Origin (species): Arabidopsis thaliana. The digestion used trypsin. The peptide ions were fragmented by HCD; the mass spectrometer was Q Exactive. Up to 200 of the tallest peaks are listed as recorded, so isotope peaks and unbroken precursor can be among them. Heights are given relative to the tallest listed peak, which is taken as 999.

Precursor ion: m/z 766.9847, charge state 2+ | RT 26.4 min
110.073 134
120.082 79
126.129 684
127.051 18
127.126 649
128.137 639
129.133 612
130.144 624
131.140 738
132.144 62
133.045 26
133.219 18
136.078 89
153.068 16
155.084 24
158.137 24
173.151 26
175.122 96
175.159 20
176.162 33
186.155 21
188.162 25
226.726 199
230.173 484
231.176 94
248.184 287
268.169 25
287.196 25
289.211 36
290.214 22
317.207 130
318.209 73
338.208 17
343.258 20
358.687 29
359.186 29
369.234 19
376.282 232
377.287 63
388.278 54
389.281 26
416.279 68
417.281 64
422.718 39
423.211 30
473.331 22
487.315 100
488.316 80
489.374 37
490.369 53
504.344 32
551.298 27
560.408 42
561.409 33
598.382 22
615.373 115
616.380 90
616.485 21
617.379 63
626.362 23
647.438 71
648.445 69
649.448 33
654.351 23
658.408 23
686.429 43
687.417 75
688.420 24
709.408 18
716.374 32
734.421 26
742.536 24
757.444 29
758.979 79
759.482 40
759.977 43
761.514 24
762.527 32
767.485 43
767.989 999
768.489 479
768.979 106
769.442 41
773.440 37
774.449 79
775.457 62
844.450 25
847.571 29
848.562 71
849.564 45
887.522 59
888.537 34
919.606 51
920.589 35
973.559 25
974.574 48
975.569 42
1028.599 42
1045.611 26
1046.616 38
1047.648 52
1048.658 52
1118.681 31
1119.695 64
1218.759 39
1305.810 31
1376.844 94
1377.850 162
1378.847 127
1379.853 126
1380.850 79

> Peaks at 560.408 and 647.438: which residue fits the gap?
The difference is 87.030, which corresponds to serine (S), residue mass 87.032.

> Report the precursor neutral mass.
Neutral mass = 2 × (m/z − 1.00728) = 1531.955 Da.

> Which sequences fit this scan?
(+229.16)-SVAQASLSALK(+229.16)
P(correct): 99%
Other possibilities: nothing close

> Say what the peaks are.
131.140	reporter
126.129	reporter
127.126	reporter
128.137	reporter
130.144	reporter
129.133	reporter
230.173	intact tag
376.282	y1
317.207	b1
615.373	b4
487.315	b3
231.176	intact tag+i
616.380	b4+i
647.438	y4
416.279	b2
377.287	y1+i
617.379	b4+2i
132.144	reporter+i
388.278	a2
686.429	b5
560.408	y3
773.440	b6
489.374	y2
289.211	a1
847.571	y6
389.281	a2+i
973.559	b8
742.536	y5-18

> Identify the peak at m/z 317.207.
For m/z 317.207, the assignment is b1: the first residue (S), charge 1+.

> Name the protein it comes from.
Probable inactive shikimate kinase like 2, chloroplastic (SKL2, O82290), residues 331 to 341; it is shared, with other genes numbering 1.

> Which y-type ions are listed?
y1, y2, y3, y4 and y6.